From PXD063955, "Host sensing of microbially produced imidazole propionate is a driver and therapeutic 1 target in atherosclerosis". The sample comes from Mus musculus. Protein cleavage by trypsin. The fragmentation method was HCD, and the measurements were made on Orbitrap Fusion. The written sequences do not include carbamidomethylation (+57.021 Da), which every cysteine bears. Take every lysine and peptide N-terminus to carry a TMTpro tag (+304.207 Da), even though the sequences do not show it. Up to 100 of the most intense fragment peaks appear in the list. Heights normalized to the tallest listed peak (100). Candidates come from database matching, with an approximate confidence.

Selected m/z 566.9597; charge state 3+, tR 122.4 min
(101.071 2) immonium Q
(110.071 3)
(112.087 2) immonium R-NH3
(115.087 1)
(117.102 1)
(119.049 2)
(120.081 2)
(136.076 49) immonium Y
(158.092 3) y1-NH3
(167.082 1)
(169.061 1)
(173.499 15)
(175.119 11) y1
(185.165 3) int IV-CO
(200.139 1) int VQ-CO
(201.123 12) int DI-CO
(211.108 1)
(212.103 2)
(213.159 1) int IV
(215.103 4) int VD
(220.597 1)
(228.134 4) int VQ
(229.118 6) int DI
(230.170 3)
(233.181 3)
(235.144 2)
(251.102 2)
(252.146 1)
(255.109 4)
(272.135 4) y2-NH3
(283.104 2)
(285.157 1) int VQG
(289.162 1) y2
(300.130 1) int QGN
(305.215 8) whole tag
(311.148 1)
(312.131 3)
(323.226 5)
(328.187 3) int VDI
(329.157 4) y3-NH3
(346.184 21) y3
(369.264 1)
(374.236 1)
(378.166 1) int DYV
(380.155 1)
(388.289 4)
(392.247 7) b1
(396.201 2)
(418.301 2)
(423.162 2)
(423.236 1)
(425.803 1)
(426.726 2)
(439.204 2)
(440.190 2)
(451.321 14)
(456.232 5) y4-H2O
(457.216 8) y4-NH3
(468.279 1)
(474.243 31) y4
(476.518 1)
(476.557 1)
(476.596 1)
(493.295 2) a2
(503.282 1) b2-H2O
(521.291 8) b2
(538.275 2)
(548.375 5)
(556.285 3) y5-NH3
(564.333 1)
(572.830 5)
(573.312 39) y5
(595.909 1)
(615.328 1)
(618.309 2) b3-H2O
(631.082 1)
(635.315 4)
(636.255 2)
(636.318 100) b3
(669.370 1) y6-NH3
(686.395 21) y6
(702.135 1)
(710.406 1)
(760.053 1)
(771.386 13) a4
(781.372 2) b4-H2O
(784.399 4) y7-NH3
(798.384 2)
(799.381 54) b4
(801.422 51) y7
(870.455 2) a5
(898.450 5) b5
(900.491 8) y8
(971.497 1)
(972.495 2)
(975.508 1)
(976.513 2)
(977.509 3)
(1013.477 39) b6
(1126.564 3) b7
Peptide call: SEDYVDIVQGNR [firm, 99%]
Mods: only the fixed ones
Chemical formula: C66[13C]7H116N18[15N]2O26
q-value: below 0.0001
Observed mass: 1697.857 Da
Order taken from the database: none